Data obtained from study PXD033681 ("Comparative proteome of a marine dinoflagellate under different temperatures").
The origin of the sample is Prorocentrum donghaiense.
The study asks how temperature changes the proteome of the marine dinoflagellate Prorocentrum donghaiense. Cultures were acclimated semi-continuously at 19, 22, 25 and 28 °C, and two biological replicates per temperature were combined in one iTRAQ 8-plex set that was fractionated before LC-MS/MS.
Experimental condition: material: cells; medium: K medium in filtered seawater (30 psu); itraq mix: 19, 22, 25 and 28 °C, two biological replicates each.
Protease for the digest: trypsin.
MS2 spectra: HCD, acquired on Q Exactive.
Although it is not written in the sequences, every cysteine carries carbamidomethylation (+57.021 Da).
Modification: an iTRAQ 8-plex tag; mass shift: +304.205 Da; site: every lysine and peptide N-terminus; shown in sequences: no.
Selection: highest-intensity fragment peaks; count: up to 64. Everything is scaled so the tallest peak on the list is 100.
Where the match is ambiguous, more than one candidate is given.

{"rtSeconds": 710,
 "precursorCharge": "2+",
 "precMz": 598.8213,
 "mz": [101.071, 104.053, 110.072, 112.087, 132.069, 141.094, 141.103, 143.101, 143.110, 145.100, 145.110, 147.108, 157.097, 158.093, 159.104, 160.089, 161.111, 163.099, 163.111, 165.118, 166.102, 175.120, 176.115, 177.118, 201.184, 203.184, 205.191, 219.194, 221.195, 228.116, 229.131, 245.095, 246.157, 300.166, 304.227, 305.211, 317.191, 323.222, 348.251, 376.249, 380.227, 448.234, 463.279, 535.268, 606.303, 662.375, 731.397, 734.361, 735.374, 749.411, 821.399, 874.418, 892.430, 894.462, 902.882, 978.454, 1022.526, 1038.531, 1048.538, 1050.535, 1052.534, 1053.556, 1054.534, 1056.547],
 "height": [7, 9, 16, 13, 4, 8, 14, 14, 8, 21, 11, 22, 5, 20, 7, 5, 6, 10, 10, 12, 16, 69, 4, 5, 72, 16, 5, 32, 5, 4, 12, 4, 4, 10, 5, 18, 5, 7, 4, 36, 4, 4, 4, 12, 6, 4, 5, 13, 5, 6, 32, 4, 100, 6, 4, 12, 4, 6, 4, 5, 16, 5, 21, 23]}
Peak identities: Q immonium = 101.07, M immonium = 104.05, R-NH3 immonium = 112.09, y1-NH3 = 158.09, y1 = 175.12, y2-NH3 = 229.13, y2 = 246.16, y3-NH3 = 300.17, tag ion = 305.21, y3 = 317.19, a1 = 348.25, b1 = 376.25, y4 = 448.23, b2 = 463.28, y5 = 535.27, y6 = 606.30, b4 = 662.38, b5-H2O = 731.40, y7 = 734.36, b5 = 749.41, y8 = 821.40, b8 = 1022.53
Proposed peptides:
1) ASQASMAAR (very high, 99%)
Modified residues: only the fixed ones | Mass error: -0.5 ppm | Share of listed intensity explained: 35% | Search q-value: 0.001 | Protein match: Uncharacterized protein (PCOR1329_LOCUS68760, A0ABN9WR71) | Location: 320-328 | Residues whose order the peaks leave open: none